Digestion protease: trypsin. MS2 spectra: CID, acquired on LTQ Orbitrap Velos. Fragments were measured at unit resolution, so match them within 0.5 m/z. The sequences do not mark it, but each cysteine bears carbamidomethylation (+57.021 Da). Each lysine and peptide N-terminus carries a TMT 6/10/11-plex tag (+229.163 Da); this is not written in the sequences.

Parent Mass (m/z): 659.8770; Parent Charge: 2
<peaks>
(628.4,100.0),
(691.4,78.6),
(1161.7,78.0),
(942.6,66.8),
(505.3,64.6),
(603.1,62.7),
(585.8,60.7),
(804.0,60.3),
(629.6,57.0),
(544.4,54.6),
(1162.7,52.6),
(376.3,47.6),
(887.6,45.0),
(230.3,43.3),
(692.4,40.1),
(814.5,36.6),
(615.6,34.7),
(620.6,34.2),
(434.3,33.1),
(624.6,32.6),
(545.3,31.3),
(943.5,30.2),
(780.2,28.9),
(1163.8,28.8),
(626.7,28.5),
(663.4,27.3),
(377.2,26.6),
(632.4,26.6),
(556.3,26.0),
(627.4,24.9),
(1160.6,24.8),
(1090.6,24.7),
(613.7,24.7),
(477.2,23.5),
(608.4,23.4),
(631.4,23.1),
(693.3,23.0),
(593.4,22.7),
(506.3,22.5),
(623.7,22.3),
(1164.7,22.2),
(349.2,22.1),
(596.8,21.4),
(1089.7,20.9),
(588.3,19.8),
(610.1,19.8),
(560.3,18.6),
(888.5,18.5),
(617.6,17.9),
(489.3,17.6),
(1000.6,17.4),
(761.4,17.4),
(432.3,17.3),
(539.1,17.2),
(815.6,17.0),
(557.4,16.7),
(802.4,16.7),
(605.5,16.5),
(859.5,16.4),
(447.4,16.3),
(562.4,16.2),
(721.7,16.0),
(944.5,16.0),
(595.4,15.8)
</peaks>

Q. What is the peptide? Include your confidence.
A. FGAWPVLSGR
Reliability: very strong, 99%
Competing matches: n/a

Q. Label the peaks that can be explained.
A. a1 = 349.2; y4 = 432.3; b2 = 434.3; a3 = 477.2; b3 = 505.3; b3 isotope = 506.3; y6 = 628.4; a4 = 663.4; b4 = 691.4; b4 isotope = 692.4; y7 = 814.5; y7 isotope = 815.6; a6 = 859.5; b6 = 887.6; b6 isotope = 888.5; y9 = 942.6; y9 isotope = 943.5; b7 = 1000.6

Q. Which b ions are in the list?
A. b2, b3, b4, b6 and b7.

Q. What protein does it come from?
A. Uncharacterized protein (PCAL00307_LOCUS16419, A0A7S4EAQ9), residues 235 to 244; number of other genes with the same peptide: 1.